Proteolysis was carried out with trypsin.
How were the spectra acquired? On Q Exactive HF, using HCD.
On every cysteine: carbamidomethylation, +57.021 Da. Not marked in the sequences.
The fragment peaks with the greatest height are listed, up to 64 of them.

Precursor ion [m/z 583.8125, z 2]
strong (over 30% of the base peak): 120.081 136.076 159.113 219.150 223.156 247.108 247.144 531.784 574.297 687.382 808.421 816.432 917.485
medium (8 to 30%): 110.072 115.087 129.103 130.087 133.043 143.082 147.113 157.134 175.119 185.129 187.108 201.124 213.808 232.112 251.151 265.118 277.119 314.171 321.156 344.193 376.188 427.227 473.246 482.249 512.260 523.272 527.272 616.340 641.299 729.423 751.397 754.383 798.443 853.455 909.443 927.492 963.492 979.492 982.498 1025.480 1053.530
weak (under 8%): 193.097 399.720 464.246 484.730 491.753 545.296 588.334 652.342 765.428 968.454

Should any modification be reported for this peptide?
None to report.

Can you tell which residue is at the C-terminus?
Arginine, symbol R.

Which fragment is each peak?
imm H = 110.072, a2 = 157.134, y1 = 175.119, b2 = 185.129, b3 = 314.171, y5++ = 321.156, y7++ = 427.227, y8++ = 491.753, y4 = 512.260, y9++ = 527.272, y5 = 641.299, y6 = 754.383, y7 = 853.455, y8 = 982.498, y9 = 1053.530

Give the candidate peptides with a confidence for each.
IAEVLEHAER
Conf.: 0.99
Competing matches: none
Probably mixed in: AAGCGYENVVK, 2+, precursor 584.28. Ions: b2 = 143.082, y1 = 147.113, y5 = 588.334, y6 = 751.397, y7 = 808.421, y8 = 968.454, y9 = 1025.480